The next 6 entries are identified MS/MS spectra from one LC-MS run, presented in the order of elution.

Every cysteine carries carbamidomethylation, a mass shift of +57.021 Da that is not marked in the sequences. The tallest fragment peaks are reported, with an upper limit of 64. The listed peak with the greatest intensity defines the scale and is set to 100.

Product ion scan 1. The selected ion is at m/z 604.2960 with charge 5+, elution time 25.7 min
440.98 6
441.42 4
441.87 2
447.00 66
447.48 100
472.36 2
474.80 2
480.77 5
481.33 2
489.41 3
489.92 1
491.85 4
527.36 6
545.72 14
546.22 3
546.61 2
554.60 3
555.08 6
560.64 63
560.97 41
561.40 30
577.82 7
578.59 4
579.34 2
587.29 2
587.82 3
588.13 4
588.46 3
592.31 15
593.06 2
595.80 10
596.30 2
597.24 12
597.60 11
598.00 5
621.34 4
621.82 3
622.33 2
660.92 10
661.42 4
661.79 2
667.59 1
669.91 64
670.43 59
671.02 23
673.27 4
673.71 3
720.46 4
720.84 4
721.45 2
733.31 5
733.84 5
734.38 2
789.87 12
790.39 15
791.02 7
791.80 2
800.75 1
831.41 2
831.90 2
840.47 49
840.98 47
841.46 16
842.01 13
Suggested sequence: M[Oxidation]KDNEEREQSSDLTPSGDVSPVKPLSR
Confidence in the match: 90%
Next best: -
Measured neutral mass: 3016.444 Da | Stretches of unproven order: M1-L13, P15-K23, P24-R27
Fragment assignments:
ion	m/z
y(4)+	472.36
y(13)++	669.91
y(13)+++	447.00
b(13)++	789.87
b(14)++	840.47
b(14)+++	560.64
y(13)-H2O++	660.92

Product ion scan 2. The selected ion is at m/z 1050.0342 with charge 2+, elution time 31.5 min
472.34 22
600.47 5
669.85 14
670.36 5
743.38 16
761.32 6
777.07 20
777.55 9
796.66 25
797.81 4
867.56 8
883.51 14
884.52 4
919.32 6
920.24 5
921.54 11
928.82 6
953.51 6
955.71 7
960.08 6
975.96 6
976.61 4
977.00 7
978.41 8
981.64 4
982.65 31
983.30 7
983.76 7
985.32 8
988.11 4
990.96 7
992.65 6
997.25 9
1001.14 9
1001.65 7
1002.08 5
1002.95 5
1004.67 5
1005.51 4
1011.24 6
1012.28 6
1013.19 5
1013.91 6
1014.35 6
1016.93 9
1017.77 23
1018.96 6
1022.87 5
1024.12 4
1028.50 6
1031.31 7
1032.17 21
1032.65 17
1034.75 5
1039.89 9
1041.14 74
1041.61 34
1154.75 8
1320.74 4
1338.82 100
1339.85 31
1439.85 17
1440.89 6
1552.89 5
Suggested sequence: EQSSDLTPSGDVSPVKPLSR
Confidence in the match: 99%
Next best: -
Measured neutral mass: 2098.054 Da | Stretches of unproven order: E1-Q2, S3-D5, P8-S9, G10-D11, P14-V15, P17-R20
Fragment assignments:
ion	m/z
y(4)+	472.34
y(5)+	600.47
y(7)+	796.66
y(8)+	883.51
y(9)+	982.65
y(11)+	1154.75
y(13)+	1338.82
y(13)++	669.85
y(14)+	1439.85
y(15)+	1552.89
y(15)++	777.07
y(18)++	921.54
b(7)+	761.32
y(13)-H2O+	1320.74
b(7)-H2O+	743.38
b(10)-NH3+ or y(19)++	985.32
precursor-H2O++	1041.14
y(7)+ 13C	797.81
y(8)+ 13C	884.52
y(13)+ 13C	1339.85
y(14)+ 13C	1440.89

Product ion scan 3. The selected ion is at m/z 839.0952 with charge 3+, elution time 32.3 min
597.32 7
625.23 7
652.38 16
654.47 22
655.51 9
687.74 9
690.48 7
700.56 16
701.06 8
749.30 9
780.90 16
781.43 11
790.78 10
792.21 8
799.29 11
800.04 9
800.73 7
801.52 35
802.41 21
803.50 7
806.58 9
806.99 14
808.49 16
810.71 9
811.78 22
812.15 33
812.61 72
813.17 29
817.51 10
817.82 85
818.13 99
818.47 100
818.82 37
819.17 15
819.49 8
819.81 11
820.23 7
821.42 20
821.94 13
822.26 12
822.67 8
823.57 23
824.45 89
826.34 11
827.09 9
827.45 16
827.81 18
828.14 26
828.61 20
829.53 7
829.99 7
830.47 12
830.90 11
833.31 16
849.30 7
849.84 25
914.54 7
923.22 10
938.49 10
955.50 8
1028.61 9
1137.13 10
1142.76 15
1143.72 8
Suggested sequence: QTQQRPTDM[Oxidation]SALNNLFGPQKPK
Confidence in the match: 90%
Next best: -
Measured neutral mass: 2514.264 Da | Stretches of unproven order: Q1-D8, M9-L12, P18-K22
Fragment assignments:
ion	m/z
y(5)+	597.32
y(6)+	654.47
y(7)+	801.52
y(8)+	914.54
y(9)+	1028.61
y(10)+	1142.76
y(14)++	780.90
b(8)+	955.50
b(8)-NH3+	938.49
precursor-H2O+++	833.31
y(6)+ 13C	655.51
y(7)+ 13C	802.41

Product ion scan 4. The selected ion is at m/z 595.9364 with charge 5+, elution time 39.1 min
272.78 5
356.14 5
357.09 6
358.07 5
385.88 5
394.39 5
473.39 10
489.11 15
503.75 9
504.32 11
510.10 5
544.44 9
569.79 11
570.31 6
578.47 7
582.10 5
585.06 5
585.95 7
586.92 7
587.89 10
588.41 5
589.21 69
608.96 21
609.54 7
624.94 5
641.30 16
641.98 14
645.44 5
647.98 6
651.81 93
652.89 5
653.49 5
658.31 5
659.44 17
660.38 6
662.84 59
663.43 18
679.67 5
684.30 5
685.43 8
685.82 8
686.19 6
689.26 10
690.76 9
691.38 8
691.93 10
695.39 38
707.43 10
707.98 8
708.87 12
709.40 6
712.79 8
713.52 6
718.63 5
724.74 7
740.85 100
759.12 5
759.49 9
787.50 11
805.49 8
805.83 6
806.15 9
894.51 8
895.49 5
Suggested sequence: QAESERPILPANQKLITLSVQDAPTKK
Confidence in the match: 90%
Next best: -
Measured neutral mass: 2974.646 Da | Stretches of unproven order: Q1-R6, P7-I8, P10-K14, L15-V20, P24-K27
Fragment assignments:
ion	m/z
y(4)+	473.39
y(5)+	544.44
y(6)+	659.44
y(7)+	787.50
y(13)++	707.43
y(18)+++	651.81
y(19)+++	689.26
y(21)+++	759.49
b(8)-NH3+	894.51
y(6)+ 13C	660.38
b(8)-NH3+ 13C	895.49

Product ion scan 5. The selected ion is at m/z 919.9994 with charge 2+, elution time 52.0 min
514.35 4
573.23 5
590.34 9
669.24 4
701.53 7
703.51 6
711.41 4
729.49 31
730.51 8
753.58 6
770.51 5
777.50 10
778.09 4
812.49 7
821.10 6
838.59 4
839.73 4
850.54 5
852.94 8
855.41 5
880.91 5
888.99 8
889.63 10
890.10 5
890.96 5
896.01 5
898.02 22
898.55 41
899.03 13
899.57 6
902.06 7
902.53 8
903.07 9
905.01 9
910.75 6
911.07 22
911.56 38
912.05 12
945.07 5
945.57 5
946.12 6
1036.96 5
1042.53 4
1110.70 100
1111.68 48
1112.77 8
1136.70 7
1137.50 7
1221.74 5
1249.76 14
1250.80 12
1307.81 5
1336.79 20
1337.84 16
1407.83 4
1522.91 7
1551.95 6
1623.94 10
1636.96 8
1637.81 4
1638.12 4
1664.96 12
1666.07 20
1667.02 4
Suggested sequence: VVTWSRPYFLGTGSIR
Confidence in the match: 99%
Next best: -
Measured neutral mass: 1837.984 Da | Stretches of unproven order: W4-R6, P7-Y8, G11-T12, G13-S14
Fragment assignments:
ion	m/z
y(6)+	590.34
y(7)+	703.51
y(8)+	850.54
y(10)+	1110.70
y(13)++	770.51
y(14)++	821.10
b(6)+	729.49
b(9)+	1136.70
b(10)+	1249.76
b(12)+	1407.83
b(14)+	1551.95
b(15)+	1664.96
y(12)-NH3+	1336.79
y(13)-NH3+	1522.91
y(14)-NH3+	1623.94
b(6)-H2O+	711.41
a(6)+	701.53
a(10)+	1221.74
a(15)+	1636.96
precursor-H2O++	911.07
b(6)+ 13C	730.51
y(10)+ 13C	1111.68
b(10)+ 13C	1250.80
y(12)-NH3+ 13C	1337.84

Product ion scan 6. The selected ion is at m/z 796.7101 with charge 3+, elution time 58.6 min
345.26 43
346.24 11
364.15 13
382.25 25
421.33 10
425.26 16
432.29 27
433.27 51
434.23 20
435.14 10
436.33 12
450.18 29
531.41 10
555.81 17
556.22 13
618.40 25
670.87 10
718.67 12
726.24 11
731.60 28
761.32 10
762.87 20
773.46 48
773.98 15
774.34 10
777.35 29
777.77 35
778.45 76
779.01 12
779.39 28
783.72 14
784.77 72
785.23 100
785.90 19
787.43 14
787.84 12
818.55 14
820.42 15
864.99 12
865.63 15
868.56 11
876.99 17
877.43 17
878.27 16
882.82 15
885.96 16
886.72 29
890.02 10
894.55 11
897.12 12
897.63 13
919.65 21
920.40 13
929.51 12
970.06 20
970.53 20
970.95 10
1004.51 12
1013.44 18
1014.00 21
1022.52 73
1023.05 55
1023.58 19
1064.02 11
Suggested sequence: DLTDTLM[Oxidation]DNM[Oxidation]SSLTSLSVSTPK
Confidence in the match: 90%
Next best: -
Measured neutral mass: 2387.108 Da | Stretches of unproven order: D1-L6, M7-L13, T20-K22
Fragment assignments:
ion	m/z
y(3)+	345.26
y(4)+	432.29
y(5)+	531.41
y(6)+	618.40
y(7)+	731.60
y(8)+	818.55
y(9)+	919.65
y(16)++	865.63
b(16)++	885.96
b(17)++	929.51
b(19)++	1022.52
a(7)+	778.45

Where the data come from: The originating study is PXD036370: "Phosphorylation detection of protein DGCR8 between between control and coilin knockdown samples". Derived from Homo sapiens. The study identifies and quantifies phosphorylated peptides of the protein DGCR8 in control cells and in cells with coilin knocked down. DGCR8 was isolated as a band on an SDS-PAGE gel, digested in the gel and analysed by LC-MS/MS. There is one run per condition. Conditions of this sample: material: DGCR8 protein gel band; genotype: coilin knockdown; extract: in-gel tryptic digest. Proteins were subjected to digestion with trypsin. The peptide ions were fragmented by CID; the mass spectrometer was Orbitrap Fusion. Expect fragment mass errors of up to 0.5 m/z.